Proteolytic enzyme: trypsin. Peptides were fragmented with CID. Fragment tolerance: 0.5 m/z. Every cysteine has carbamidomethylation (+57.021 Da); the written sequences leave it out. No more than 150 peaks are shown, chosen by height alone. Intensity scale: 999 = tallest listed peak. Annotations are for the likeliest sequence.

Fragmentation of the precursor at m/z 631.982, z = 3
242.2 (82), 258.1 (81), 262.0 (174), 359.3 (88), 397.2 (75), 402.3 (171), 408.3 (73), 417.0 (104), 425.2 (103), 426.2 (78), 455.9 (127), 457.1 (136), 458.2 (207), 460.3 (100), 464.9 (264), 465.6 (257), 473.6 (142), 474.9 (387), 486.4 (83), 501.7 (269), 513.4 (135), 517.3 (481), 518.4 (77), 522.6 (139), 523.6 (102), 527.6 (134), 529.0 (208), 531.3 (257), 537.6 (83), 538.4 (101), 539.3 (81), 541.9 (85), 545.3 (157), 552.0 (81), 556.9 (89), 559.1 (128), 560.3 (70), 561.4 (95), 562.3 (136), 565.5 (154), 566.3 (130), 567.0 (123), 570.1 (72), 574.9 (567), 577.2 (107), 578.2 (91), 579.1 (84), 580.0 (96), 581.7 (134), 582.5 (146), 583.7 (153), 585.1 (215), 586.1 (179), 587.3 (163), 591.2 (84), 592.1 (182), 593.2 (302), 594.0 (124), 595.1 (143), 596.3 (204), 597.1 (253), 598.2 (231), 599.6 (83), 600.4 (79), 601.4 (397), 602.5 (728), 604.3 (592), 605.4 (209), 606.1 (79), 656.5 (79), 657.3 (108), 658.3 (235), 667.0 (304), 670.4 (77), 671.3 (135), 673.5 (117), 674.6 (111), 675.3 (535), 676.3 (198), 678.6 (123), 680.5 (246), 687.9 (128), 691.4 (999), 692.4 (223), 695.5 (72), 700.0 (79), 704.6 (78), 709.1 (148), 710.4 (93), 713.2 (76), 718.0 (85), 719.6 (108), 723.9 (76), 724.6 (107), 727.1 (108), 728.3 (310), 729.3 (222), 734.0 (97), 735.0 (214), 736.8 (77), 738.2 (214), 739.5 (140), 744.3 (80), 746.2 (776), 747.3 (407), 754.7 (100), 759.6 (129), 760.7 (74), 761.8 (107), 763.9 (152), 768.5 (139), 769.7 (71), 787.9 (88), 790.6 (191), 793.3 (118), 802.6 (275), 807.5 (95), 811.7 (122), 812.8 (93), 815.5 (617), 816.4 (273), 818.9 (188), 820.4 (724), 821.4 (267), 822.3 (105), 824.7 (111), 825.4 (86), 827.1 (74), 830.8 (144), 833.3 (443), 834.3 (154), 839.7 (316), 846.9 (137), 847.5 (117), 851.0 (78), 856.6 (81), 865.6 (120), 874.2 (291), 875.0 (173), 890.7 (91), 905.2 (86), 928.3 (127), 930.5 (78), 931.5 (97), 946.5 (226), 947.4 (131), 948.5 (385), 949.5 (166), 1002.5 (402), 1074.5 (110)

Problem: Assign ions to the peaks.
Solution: 359.3 = y3, 460.3 = y4, 517.3 = y5, 604.3 = y6, 691.4 = y7, 820.4 = y8, 948.5 = y9, 474.9 = y9++, 531.3 = y10++, 574.9 = y11++, 667.0 = y13++, 839.7 = y16++, 675.3 = b6, 746.2 = b7, 833.3 = b8, 946.5 = b9, 1074.5 = b10, 602.5 = b11++, 718.0 = b14++, 768.5 = b15++, 930.5 = y9-H2O, 657.3 = b6-H2O, 728.3 = b7-H2O, 518.4 = y5 iso1, 605.4 = y6 iso1, 676.3 = b6 iso1, 692.4 = y7 iso1, 747.3 = b7 iso1, 821.4 = y8 iso1, 834.3 = b8 iso1, 947.4 = b9 iso1, 949.5 = y9 iso1

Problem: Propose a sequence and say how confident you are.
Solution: DTGQCLASLQESSGTIVK
Estimated confidence: 0.99
Next best: none in contention

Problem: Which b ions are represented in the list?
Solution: b6, b7, b8, b9, b10, b11, b14 and b15.

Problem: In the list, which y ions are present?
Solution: y3, y4, y5, y6, y7, y8, y9, y10, y11, y13 and y16.

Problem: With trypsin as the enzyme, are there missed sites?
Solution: No missed cleavages.

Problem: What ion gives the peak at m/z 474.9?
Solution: At m/z 474.9 the ion is y9++, which denotes the last 9 residues (QESSGTIVK), charge 2+.